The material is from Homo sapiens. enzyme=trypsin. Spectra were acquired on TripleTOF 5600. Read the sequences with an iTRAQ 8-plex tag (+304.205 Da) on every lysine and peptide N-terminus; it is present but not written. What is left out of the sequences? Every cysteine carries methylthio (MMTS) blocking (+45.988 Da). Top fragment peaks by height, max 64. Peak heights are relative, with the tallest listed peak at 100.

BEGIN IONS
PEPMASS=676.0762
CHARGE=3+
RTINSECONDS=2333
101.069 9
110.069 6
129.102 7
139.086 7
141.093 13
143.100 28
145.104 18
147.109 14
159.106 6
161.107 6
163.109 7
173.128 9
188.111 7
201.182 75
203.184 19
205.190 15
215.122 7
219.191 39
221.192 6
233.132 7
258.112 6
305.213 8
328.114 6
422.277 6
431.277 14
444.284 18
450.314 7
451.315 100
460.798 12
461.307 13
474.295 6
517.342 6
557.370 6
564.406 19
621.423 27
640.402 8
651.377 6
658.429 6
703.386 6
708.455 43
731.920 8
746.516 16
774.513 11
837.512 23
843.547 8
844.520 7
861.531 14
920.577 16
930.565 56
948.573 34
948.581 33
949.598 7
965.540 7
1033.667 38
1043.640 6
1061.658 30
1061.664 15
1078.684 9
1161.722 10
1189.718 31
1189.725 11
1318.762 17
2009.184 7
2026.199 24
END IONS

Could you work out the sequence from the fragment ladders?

The 3+ precursor at m/z 676.0762 corresponds to a neutral mass of 2025.207 Da.

In the y series, reading runs from the C-terminus and begins at water plus a proton (19.018):
y1 451.315: +432.297 = K(+304.21)
y2 564.406: +113.091 = L/I
y3 621.423: +57.017 = G
y4 708.455: +87.032 = S
y5 837.512: +129.057 = E
Step from the last y ion to MH+: 1188.70 = unidentified residues

Reading from the N-terminal end, the b series starts at a proton (1.007):
b1 461.307: +460.300 = R with the terminal +304.21
b ion 774.513: +313.206 = unidentified residues
b ion 861.531: +87.018 = S
b ion 948.581: +87.050 = S
b ion 1061.664: +113.083 = L/I
b ion 1189.718: +128.054 = Q
b ion 1318.762: +129.044 = E

Result: R[313.206 Da]SSLQESGLK, incomplete where a mass is shown. Mass does not tell L from I, so L stands for either.

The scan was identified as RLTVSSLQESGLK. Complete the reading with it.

LTV accounts for the 313.206 gap (calc. 313.200).
Calculated mass 2025.204 Da; observed 2025.207 Da.

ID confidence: very high, 99%
Fragment assignments: {"305.213": "whole tag", "422.277": "b5-18(2+)", "431.277": "b5(2+)", "451.315": "y1", "461.307": "b1", "557.370": "b2-17", "564.406": "y2", "621.423": "y3", "651.377": "b9-17(2+)", "658.429": "b3-17", "708.455": "y4", "731.920": "b11(2+)", "746.516": "a4", "774.513": "b4", "837.512": "y5", "843.547": "b5-18", "844.520": "b5-17", "861.531": "b5", "920.577": "a6", "930.565": "b6-18", "948.581": "b6", "965.540": "y6", "1033.667": "a7", "1043.640": "b7-18", "1061.664": "b7", "1161.722": "a8", "1189.718": "b8", "1318.762": "b9", "2026.199": "prec"}